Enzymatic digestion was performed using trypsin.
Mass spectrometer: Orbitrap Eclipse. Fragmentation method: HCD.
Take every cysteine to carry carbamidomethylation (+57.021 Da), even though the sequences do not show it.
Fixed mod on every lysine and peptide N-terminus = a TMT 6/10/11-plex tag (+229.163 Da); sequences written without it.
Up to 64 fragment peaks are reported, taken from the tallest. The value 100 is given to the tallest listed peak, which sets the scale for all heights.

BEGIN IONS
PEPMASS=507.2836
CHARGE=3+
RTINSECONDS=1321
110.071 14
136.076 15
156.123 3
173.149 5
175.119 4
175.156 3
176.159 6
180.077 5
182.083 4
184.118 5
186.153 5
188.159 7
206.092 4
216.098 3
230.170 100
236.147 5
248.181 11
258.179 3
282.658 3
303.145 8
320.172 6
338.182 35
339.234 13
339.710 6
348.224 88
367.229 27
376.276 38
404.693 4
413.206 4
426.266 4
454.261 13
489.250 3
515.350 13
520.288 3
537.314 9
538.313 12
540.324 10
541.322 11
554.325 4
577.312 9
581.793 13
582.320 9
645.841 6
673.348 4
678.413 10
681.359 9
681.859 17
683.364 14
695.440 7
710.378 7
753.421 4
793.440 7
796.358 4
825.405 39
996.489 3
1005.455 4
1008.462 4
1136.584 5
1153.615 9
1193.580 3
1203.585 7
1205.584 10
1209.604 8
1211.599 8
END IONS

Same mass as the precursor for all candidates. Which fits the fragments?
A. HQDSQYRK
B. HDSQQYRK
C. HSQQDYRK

C fits best. Matched b and y ions: 9 for A, 9 for B and 12 for C.

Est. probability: 99%
Marked peaks: 110.071 [imm. H]; 136.076 [imm. Y]; 184.118 [b1(2+)]; 216.098 [internal SQ]; 230.170 [intact tag]; 258.179 [y2-NH3(2+)]; 282.658 [b3-H2O(2+)]; 320.172 [internal YR]; 339.234 [a1]; 339.710 [y3-NH3(2+)]; 348.224 [y3(2+)]; 367.229 [b1]; 376.276 [y1]; 404.693 [b5-NH3(2+)]; 413.206 [b5(2+)]; 426.266 [a2]; 454.261 [b2]; 515.350 [y2-NH3]; 554.325 [a3]; 577.312 [y7(2+)]; 582.320 [b3]; 678.413 [y3-NH3]; 695.440 [y3]; 710.378 [b4]; 793.440 [y4-NH3]; 825.405 [b5]; 1136.584 [y7-NH3]; 1153.615 [y7]